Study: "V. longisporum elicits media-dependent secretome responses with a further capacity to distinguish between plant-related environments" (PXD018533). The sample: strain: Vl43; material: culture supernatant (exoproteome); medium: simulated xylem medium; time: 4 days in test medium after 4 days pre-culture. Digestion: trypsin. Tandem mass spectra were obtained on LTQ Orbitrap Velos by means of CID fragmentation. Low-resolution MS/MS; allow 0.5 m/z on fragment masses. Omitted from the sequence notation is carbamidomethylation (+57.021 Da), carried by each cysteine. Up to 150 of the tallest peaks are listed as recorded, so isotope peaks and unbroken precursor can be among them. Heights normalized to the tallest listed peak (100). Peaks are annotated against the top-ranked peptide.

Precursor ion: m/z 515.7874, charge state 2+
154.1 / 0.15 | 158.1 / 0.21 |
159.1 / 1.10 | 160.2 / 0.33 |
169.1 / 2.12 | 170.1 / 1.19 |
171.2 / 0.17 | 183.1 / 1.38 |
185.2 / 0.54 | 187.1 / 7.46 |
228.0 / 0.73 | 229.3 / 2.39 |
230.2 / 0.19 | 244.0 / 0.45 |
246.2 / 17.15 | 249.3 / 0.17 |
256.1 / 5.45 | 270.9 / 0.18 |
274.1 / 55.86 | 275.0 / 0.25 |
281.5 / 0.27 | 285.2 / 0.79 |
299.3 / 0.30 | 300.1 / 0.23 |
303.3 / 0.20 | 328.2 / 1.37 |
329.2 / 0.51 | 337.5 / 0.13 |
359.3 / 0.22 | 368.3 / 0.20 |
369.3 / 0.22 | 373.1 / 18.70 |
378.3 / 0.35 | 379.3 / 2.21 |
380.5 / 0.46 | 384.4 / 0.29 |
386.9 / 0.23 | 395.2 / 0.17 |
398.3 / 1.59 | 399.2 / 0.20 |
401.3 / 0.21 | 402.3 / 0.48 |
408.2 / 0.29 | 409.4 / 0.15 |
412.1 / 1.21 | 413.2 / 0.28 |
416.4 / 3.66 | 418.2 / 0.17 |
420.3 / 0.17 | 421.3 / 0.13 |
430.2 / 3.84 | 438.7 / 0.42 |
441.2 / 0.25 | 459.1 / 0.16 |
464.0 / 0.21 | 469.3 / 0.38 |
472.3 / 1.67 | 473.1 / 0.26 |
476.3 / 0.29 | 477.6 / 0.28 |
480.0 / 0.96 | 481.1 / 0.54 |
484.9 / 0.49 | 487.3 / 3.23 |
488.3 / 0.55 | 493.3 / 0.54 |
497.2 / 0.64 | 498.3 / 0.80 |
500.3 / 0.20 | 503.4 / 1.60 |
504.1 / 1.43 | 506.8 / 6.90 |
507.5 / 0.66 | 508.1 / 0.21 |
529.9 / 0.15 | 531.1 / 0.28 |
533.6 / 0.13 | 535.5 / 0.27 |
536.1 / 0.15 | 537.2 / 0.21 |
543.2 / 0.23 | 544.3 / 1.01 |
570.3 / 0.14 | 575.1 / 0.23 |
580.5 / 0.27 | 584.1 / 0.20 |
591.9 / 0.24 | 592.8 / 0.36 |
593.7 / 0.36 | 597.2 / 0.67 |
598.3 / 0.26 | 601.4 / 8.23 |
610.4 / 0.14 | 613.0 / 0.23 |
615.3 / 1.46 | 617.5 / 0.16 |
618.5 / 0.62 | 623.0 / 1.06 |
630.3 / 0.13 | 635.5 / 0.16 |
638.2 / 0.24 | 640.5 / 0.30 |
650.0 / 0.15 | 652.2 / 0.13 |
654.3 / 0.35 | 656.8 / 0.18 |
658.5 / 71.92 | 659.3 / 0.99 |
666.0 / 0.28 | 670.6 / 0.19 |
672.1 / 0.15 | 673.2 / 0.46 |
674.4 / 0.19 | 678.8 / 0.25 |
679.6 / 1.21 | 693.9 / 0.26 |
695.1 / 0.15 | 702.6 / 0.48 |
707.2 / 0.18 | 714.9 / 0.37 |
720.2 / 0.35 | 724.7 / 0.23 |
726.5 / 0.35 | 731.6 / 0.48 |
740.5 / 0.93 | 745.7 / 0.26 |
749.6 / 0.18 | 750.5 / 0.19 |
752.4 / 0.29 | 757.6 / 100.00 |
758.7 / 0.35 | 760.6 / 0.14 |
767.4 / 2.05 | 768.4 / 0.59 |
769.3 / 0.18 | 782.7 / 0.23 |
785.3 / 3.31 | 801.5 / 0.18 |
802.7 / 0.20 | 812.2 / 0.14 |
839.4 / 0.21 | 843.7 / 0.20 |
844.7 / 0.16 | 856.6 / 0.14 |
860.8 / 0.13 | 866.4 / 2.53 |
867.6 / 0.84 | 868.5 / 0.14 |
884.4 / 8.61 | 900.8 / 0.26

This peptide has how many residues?
Its length is 10 residues.

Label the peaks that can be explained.
246.2 is y2+ | 416.4 is y4+ | 601.4 is y6+ | 658.5 is y7+ | 757.6 is y8+ | 379.3 is y8++ | 274.1 is b2+ | 373.1 is b3+ | 430.2 is b4+ | 487.3 is b5+ | 785.3 is b8+ | 884.4 is b9+ | 229.3 is y2-NH3+ | 256.1 is b2-H2O+ | 767.4 is b8-H2O+ | 866.4 is b9-H2O+ | 506.8 is prec-H2O++ | 488.3 is b5+ iso1 | 758.7 is y8+ iso1 | 768.4 is b8-H2O+ iso1 | 867.6 is b9-H2O+ iso1

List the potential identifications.
SWVGGQGLVK
Probability: 99%

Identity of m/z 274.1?
Ion b2+ is the peak at m/z 274.1: the first 2 residues (SW), charge 1+.

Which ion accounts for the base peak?
Ion y8+ is the peak at m/z 757.6: the last 8 residues (VGGQGLVK), charge 1+.

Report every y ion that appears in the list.
y2, y4, y6, y7 and y8.

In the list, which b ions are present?
b2, b3, b4, b5, b8 and b9.